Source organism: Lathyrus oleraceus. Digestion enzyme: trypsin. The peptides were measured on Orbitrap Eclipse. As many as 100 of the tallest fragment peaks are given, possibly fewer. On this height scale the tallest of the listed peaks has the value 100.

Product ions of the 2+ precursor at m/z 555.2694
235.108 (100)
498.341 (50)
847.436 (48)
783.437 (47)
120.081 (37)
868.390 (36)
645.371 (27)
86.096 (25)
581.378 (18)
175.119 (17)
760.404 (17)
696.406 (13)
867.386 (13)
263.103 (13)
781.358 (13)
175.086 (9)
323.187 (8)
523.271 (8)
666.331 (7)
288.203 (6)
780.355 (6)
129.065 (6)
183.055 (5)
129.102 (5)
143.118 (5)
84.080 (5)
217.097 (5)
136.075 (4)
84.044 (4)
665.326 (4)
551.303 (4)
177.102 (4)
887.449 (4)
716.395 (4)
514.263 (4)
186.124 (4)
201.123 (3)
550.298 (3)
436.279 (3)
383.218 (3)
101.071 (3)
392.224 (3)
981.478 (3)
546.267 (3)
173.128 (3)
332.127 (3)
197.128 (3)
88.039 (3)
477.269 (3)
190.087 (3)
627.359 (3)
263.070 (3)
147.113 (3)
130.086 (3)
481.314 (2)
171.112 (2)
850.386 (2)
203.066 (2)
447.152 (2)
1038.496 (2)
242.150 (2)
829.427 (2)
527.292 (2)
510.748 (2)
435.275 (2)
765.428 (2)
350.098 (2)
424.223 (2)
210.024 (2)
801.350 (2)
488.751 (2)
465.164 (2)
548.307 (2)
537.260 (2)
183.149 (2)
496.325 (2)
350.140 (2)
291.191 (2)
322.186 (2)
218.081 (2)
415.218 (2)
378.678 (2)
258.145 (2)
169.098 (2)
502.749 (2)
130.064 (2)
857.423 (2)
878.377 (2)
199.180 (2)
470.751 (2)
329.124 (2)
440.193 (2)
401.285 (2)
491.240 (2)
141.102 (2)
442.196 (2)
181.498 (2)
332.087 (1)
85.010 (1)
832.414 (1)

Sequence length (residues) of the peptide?
Peptide length = 9 residues.

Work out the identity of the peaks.
* 86.096 = immonium L/I
* 88.039 = a1
* 120.081 = immonium F
* 175.119 = y1
* 203.066 = internal-SD
* 235.108 = a2
* 263.070 = internal-DM[+15.9949]
* 263.103 = b2
* 288.203 = y2
* 291.191 = y5-CH4SO^2+
* 323.187 = y5^2+
* 332.127 = b3-H2O
* 350.140 = b3
* 392.224 = y7-CH4SO^2+
* 401.285 = y3
* 415.218 = y7-H2O^2+
* 424.223 = y7^2+
* 447.152 = b4-H2O
* 465.164 = b4
* 481.314 = y4-NH3
* 488.751 = y8-H2O^2+
* 498.341 = y4
* 523.271 = p-CH4SO^2+
* 546.267 = p-H2O^2+
* 581.378 = y5-CH4SO
* 645.371 = y5
* 696.406 = y6-CH4SO
* 760.404 = y6
* 783.437 = y7-CH4SO
* 829.427 = y7-H2O
* 847.436 = y7

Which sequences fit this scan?
#1 DFSDM[+15.9949]PLLR: very strong

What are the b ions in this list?
b2, b3 and b4.

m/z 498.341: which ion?
m/z 498.341 is due to y4, that is, the last 4 residues (PLLR), charge 1+.

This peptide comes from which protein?
AIG1-type G domain-containing protein (KIW84_014572, A0A9D5GZA4, Pisum sativum), residues 922 to 930 (other genes whose proteins hold it: 1).